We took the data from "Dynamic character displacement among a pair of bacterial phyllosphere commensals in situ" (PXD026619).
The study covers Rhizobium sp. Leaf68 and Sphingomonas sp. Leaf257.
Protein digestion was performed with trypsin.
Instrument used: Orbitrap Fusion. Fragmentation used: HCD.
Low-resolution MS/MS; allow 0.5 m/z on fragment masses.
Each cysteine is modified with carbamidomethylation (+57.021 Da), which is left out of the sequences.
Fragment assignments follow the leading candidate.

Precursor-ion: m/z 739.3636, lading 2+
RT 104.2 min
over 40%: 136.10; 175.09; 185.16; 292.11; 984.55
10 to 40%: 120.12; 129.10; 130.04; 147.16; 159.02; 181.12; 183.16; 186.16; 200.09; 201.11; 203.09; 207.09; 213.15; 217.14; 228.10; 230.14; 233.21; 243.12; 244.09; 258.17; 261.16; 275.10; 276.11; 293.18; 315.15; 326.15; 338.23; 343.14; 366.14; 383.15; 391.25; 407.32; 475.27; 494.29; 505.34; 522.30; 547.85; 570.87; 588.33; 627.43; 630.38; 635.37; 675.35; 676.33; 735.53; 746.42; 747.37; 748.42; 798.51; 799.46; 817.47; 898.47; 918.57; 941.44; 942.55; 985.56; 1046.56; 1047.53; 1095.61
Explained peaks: 147.16: y1, 407.32: y3, 522.30: y4, 635.37: y5, 798.51: y6, 984.55: y7, 203.09: b2, 366.14: b3, 494.29: b4, 129.10: y1-H2O, 1095.61: y8-NH3, 185.16: b2-H2O, 175.09: a2, 338.23: a3, 120.12: imm F, 136.10: imm Y, 159.02: imm W, 799.46: y6 M+1, 985.56: y7 M+1
Candidate: MAYQWYLDFLK (confident)
Theoretical neutral mass: 1476.7112 Da
Precursor error: +1.0 ppm
Explained intensity: 48%
Backbone bonds with an ion: 8 of 10
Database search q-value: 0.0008
Source protein: Transaldolase (tal, A0A7Y7QSP0)
Position in protein: 244-254
Observed mass: 1476.713 Da
Stretches of unproven order: M1-A2, F9-L10